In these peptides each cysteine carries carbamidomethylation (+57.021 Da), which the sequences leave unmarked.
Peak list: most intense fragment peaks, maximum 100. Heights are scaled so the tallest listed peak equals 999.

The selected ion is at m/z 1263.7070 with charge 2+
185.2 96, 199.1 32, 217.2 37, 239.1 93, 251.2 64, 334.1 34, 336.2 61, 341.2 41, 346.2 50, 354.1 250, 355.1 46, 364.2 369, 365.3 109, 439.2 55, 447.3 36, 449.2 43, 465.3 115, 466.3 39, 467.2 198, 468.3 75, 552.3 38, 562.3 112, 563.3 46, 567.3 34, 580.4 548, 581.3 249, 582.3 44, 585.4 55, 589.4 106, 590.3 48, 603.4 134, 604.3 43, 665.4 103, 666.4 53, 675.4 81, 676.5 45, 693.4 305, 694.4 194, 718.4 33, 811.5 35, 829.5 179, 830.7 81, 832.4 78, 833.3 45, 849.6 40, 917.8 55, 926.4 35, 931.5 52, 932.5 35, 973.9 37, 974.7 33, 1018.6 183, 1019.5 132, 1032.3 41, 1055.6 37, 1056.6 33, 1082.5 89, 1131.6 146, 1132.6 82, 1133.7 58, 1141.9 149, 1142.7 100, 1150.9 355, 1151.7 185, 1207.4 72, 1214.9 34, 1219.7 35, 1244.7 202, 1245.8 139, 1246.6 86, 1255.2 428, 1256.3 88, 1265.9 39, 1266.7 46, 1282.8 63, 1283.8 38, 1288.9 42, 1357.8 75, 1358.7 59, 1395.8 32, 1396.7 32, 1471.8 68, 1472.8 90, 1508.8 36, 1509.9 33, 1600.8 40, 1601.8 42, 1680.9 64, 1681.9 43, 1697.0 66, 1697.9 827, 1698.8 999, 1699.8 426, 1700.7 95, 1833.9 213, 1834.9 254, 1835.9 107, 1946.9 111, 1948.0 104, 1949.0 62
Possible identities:
1) IIHTDIK(+8.01)PENILLSVNEQYIR(+10.01) (0.99)
Modifications: a heavy SILAC label on K7 and a heavy SILAC label on R21
Elemental formula: C101[13C]12H186N24[15N]6O34
Calculated mass: 2525.3972 Da
Mass error: +0.9 ppm
Share of listed intensity explained: 70%
From protein: SRSF protein kinase 1 (SRPK1, Q96SB4)
Position in protein: 209-229
Taxon: Homo sapiens
Order not shown by the fragments: Q18-I20
Ion assignments:
* 185.2 = y1
* 589.4 = y4
* 718.4 = y5
* 832.4 = y6
* 931.5 = y7
* 1018.6 = y8
* 1131.6 = y9
* 1244.7 = y10
* 1357.8 = y11
* 1471.8 = y12
* 1600.8 = y13
* 1697.9 = y14
* 849.6 = y14++
* 1833.9 = y15
* 917.8 = y15++
* 1082.5 = y18++
* 1150.9 = y19++
* 1207.4 = y20++
* 364.2 = b3
* 465.3 = b4
* 580.4 = b5
* 693.4 = b6
* 829.5 = b7
* 1055.6 = b9
* 1282.8 = b11
* 1395.8 = b12
* 1508.8 = b13
* 1680.9 = y14-NH3
* 346.2 = b3-H2O
* 447.3 = b4-H2O
* 562.3 = b5-H2O
* 675.4 = b6-H2O
* 811.5 = b7-H2O
* 1151.7 = b10-H2O
* 199.1 = a2
* 336.2 = a3
* 552.3 = a5
* 665.4 = a6
* 1255.2 = precursor-H2O++
* 365.3 = b3 M+1
* 466.3 = b4 M+1
* 581.3 = b5 M+1
* 590.3 = y4 M+1
* 676.5 = b6-H2O M+1
* 830.7 = b7 M+1
* 833.3 = y6 M+1
* 932.5 = y7 M+1
* 1019.5 = y8 M+1
* 1132.6 = y9 M+1
* 1245.8 = y10 M+1
* 1283.8 = b11 M+1
* 1358.7 = y11 M+1
* 1396.7 = b12 M+1
* 1509.9 = b13 M+1
* 1601.8 = y13 M+1
* 1681.9 = y14-NH3 M+1
* 1698.8 = y14 M+1
* 1834.9 = y15 M+1

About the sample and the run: Taxon: Homo sapiens. What were the spectra measured on? Orbitrap Fusion. MS2 resolution: low (0.5 m/z tolerance).